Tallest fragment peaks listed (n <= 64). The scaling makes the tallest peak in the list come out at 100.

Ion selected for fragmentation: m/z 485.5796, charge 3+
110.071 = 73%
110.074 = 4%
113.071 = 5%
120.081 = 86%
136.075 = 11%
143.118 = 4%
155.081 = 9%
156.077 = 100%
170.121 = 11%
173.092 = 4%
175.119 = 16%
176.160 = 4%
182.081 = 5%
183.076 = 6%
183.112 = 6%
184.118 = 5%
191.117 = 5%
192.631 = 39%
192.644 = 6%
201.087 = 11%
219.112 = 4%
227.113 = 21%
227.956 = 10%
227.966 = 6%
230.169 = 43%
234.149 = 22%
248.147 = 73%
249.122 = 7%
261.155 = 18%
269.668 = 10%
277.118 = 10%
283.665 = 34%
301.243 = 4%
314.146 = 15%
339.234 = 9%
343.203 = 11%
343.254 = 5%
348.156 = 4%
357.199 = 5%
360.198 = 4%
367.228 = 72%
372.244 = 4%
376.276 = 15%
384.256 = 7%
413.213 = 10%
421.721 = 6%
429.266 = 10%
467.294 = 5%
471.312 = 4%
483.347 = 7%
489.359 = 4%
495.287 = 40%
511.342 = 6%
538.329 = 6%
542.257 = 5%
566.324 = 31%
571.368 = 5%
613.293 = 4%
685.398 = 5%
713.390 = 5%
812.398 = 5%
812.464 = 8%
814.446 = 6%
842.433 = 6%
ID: [TMT6plex]-HQAFEAEVSAH - confident
Modified residues: a TMT 6/10/11-plex tag on the N-terminus
Calculated mass: 1453.7153 Da
Precursor mass error: +1.2 ppm
Matched intensity: 71%
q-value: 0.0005
From protein: Spectrin alpha chain (alpha-Spec, P13395)
Location: 88-98
Protein's organism: Drosophila melanogaster
Order not shown by the fragments: none
What each peak is: y1 156.077, y2 227.113, y3 314.146, y4 413.213, y5 542.257, y6 613.293, b1 367.228, b1(2+) 184.118, b2 495.287, b2(2+) 248.147, b3 566.324, b3(2+) 283.665, b4 713.390, b4(2+) 357.199, b5 842.433, b5(2+) 421.721, a1 339.234, a2 467.294, a3 538.329, a4 685.398, internal EA-28 173.092, internal EA-18 183.076, internal AF-28 191.117, internal EA 201.087, internal AF 219.112, internal FE-28 249.122, internal FE 277.118, internal AFE 348.156, H immonium 110.071, F immonium 120.081, tag ion 230.169

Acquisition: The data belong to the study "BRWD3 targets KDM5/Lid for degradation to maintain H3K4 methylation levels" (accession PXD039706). Species: Drosophila melanogaster. Conditions of this sample: material: embryos; time: 18-24 h after egg laying; extract: anti-HA immunoprecipitation; mixed conditions: BRWD3-HA IP and Oregon-R control IP, 3 replicates each. Digestion enzyme: trypsin. Precursors were fragmented using HCD; instrument: Orbitrap Fusion.